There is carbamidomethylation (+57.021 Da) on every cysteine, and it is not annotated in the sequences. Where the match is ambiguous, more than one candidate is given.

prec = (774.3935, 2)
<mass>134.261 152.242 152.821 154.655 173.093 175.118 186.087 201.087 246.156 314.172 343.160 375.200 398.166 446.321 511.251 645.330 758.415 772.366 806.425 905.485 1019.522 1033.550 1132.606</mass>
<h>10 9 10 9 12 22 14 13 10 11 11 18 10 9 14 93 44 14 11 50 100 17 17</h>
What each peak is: int TA 173.093 | y1 175.118 | int AN 186.087 | int EA 201.087 | y2 246.156 | int NVE 343.160 | y3 375.200 | b4-H2O 398.166 | b5-H2O 511.251 | y6 645.330 | y7 758.415 | b7-H2O 772.366 | y8 905.485 | y9 1019.522 | y10 1132.606
Putative IDs:
  ETANINFIGNVEAR: 99%
PTMs: none
Chemical formula: C66H106N20O23
Theoretical neutral mass: 1546.7740 Da
Precursor error: -1.0 ppm
Cleavages seen: 8 of 13
Observed mass: 1546.772 Da
Order not fixed by the main ion series: E1-N4, G9-V11

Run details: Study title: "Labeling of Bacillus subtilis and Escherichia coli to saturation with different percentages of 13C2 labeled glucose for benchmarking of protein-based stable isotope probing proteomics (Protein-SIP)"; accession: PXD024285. The study covers Escherichia coli and Bacillus subtilis subsp. subtilis 6051-HGW. The sample: strain: ATCC 6051; material: cells; medium: Bacillus minimal medium with glucose; treatment: glucose-2-13C labeling; dose: 0% 13C2 glucose (natural abundance). Proteolysis was carried out with trypsin. Instrument and fragmentation method: Q Exactive Plus, HCD.